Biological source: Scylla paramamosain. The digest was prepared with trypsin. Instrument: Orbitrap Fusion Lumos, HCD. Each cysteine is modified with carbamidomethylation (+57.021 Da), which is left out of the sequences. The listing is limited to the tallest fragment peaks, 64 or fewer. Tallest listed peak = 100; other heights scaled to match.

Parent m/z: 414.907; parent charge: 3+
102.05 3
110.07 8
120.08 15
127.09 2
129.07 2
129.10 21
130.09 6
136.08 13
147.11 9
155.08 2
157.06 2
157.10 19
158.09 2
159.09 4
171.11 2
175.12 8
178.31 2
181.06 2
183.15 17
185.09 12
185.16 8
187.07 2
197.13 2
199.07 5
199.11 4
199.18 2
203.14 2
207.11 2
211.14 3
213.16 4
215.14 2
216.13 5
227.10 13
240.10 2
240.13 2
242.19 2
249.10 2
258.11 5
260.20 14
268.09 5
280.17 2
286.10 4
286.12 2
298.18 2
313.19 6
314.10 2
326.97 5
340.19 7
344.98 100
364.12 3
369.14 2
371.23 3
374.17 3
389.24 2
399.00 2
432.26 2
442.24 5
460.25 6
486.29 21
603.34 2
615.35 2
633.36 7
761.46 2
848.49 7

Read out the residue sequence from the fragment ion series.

Precursor m/z = 414.907, charge = 3+, neutral mass = 1241.699 Da.

y ions in order from the C-terminus, measured from water plus a proton (19.018):
y1 147.11: +128.09 = K
y2 260.20: +113.09 = L/I
y3 389.24: +129.04 = E
y4 486.29: +97.05 = P
y5 633.36: +147.07 = F
y6 761.46: +128.10 = K
y7 848.49: +87.03 = S
MH+ minus the last y ion: 394.22 = an open gap

b ladder as read from the N-terminus, with a proton (1.007) as the base:
b2 185.09: +184.08 = a gap (could be P + S, in either order)
b3 298.18: +113.09 = L/I

Between the cleavages of b 298.18 and y 848.49, by the precursor mass: 97.04 = P

From these steps alone: {184.08}LPSKFPELK. Leu and Ile weigh the same, so both are written L.

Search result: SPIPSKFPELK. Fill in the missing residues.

184.08: SP, 184.085 by calculation
Its calculated mass is 1241.702 Da, and the precursor gives 1241.699.

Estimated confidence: 99%
Annotated peaks: 102.05 E immonium, 120.08 F immonium, 129.10 y1-18, 130.09 y1-17, 147.11 y1, 157.10 a2, 185.09 b2, 242.19 y2-18, 260.20 y2, 280.17 b3-18, 298.18 b3, 313.19 int. PSK, 340.19 int. PEL, 371.23 y3-18, 374.17 int. FPE, 389.24 y3, 460.25 int. PSKF, 486.29 y4, 615.35 y5-18, 633.36 y5, 761.46 y6, 848.49 y7